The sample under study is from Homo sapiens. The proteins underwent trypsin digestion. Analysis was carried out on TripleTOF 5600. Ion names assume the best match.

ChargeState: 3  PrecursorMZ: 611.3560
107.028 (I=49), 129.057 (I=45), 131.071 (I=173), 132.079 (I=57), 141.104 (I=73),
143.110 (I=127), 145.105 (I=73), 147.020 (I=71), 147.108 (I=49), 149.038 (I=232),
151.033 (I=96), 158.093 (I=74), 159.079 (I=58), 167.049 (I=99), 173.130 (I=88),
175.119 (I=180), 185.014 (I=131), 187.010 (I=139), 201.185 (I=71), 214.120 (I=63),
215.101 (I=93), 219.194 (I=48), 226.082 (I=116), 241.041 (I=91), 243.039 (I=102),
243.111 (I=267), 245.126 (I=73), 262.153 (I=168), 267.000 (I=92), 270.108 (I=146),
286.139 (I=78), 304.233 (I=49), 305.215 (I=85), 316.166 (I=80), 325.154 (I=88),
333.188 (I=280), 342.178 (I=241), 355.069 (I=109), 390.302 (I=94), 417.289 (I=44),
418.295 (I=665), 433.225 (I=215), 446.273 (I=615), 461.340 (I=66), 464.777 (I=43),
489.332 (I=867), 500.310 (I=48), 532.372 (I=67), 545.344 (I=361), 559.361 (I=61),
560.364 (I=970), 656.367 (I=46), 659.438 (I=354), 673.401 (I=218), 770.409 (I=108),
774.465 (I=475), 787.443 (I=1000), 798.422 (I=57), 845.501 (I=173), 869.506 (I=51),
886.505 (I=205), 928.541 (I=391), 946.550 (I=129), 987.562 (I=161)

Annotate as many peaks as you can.
y1-NH3: 158.093
y1: 175.119
internal VN: 214.120
internal VD: 215.101
y2-NH3: 245.126
y2: 262.153
internal AVD: 286.139
whole tag: 305.215
y3-NH3: 316.166
y3: 333.188
internal VNQ: 342.178
a1: 390.302
b1: 418.295
y4: 446.273
a2: 461.340
b2: 489.332
a3: 532.372
y5: 545.344
b3: 560.364
y6-NH3: 656.367
b4: 659.438
y6: 673.401
y7-NH3: 770.409
b5: 774.465
y7: 787.443
b6: 845.501
y8: 886.505
b7-H2O: 928.541
b7: 946.550
y9: 987.562

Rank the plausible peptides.
[iTRAQ8plex]-LAAVDATVNQVLASR, 99%

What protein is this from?
Protein disulfide-isomerase A6 (PDIA6, Q15084), residues 217 to 231.